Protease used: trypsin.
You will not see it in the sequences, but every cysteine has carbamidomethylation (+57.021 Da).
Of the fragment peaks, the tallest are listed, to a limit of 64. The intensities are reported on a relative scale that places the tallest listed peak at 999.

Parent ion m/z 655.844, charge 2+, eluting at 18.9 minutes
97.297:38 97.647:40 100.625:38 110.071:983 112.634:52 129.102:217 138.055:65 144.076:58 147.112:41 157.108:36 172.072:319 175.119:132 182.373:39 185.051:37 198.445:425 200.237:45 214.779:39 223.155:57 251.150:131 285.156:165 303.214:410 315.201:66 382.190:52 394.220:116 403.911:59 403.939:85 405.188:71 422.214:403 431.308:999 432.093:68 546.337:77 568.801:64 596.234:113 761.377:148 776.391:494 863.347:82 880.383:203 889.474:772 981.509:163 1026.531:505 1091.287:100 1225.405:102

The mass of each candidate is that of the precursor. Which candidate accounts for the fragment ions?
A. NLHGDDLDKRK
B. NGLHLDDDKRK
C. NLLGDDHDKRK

B, NGLHLDDDKRK. Matched fragment ions of the b and y series: 7 for A, 11 for B and 5 for C.

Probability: 99%
Matched peaks:
* 147.112 = y1
* 303.214 = y2
* 431.308 = y3
* 546.337 = y4
* 776.391 = y6
* 889.474 = y7
* 1026.531 = y8
* 172.072 = b2
* 285.156 = b3
* 422.214 = b4
* 880.383 = b8
* 129.102 = y1-H2O
* 405.188 = b4-NH3
* 863.347 = b8-NH3
* 144.076 = a2
* 394.220 = a4
* 223.155 = int(LH-CO)
* 251.150 = int(LH)
* 110.071 = immonium H